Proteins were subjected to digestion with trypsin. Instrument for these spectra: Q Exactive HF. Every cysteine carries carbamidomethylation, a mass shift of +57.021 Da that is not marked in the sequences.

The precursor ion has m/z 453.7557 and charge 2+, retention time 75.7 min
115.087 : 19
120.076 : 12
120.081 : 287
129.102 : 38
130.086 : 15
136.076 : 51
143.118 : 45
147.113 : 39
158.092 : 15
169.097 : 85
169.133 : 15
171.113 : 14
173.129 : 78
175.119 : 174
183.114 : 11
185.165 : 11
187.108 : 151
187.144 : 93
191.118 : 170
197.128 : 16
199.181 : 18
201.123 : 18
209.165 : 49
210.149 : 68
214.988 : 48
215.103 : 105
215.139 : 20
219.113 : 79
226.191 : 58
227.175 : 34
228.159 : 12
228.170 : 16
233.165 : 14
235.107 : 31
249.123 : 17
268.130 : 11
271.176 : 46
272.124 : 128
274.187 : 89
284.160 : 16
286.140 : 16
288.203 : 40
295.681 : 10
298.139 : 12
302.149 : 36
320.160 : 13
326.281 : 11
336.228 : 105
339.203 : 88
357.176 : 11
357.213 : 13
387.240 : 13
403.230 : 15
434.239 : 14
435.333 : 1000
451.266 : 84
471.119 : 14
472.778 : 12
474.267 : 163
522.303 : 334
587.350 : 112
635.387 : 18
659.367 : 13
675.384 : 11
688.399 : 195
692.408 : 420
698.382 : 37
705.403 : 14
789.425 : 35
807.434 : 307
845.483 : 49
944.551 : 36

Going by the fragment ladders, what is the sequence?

The precursor's neutral mass is 905.497 Da, given m/z 453.7557 and charge 2+.

Take water plus a proton (19.018) as the start and read the y series from the C-terminus:
y1 175.119: +156.101 = R
y2 288.203: +113.084 = L/I
y3 451.266: +163.063 = Y
y4 522.303: +71.037 = A
y5 635.387: +113.084 = L/I
y6 692.408: +57.021 = G
y7 807.434: +115.026 = D
Interval from the last y ion to the full peptide (MH+): 99.07 = V

b ions, from the N-terminus, starting at a proton (1.007):
b2 215.103: +214.096 = a gap (could be D + V, in either order)
b3 272.124: +57.021 = G

The peptide in the match is VDGLAYLR, at 905.497 Da by calculation. The ladders do not distinguish L from I.

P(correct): 0.99
Annotation:
| m/z | ion |
|---|---|
| 692.408 | y6+ |
| 522.303 | y4+ |
| 807.434 | y7+ |
| 175.119 | y1+ |
| 187.108 | a2+ |
| 272.124 | b3+ |
| 215.103 | b2+ |
| 451.266 | y3+ |
| 136.076 | imm(Y) |
| 271.176 | y2-NH3+ |
| 288.203 | y2+ |
| 789.425 | y7-H2O+ |
| 635.387 | y5+ |
| 286.140 | int(DGL) |
| 158.092 | y1-NH3+ |
| 434.239 | y3-NH3+ |
| 675.384 | y6-NH3+ |
| 357.176 | int(DGLA) |